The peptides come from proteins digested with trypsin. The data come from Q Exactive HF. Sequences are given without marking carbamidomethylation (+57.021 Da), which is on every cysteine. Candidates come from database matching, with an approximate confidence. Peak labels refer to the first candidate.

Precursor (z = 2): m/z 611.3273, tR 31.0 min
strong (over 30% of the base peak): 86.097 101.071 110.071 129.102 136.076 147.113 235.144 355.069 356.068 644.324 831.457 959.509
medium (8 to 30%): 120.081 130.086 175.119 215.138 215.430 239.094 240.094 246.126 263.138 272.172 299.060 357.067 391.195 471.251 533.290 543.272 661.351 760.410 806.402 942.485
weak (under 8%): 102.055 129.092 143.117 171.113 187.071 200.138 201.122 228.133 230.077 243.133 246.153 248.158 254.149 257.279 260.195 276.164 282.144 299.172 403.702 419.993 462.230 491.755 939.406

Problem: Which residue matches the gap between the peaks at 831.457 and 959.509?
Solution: The gap comes to 128.052. The residue that fits is glutamine (Q), residue mass 128.059.

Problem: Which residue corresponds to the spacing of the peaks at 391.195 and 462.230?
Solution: gap=71.035; residue=alanine (A); residue mass=71.037

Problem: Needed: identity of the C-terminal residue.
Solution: It is lysine (K).

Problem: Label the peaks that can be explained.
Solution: 147.113 = y_1, 260.195 = y_2, 533.290 = y_5, 661.351 = y_6, 760.410 = y_7, 831.457 = y_8, 959.509 = y_9, 263.138 = b_2, 391.195 = b_3, 462.230 = b_4, 129.102 = y_1-H2O, 130.086 = y_1-NH3, 644.324 = y_6-NH3, 942.485 = y_9-NH3, 471.251 = y_9-H2O++, 235.144 = a_2, 143.117 = AV-CO internal, 171.113 = AV internal, 187.071 = GE internal, 200.138 = VQ-CO internal, 215.138 = EL-CO internal, 228.133 = VQ internal, 243.133 = EL internal, 299.172 = VQA internal, 86.097 = imm(L/I), 101.071 = imm(Q), 102.055 = imm(E), 136.076 = imm(Y)

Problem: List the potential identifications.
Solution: YVQAVQSGELK
Match confidence: almost certain, 99%
Also possible: nothing close

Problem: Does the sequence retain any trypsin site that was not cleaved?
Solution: Missed cleavages: none.

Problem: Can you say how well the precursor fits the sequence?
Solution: The calculated value is m/z 611.3273, and the resulting error is 0.0 ppm.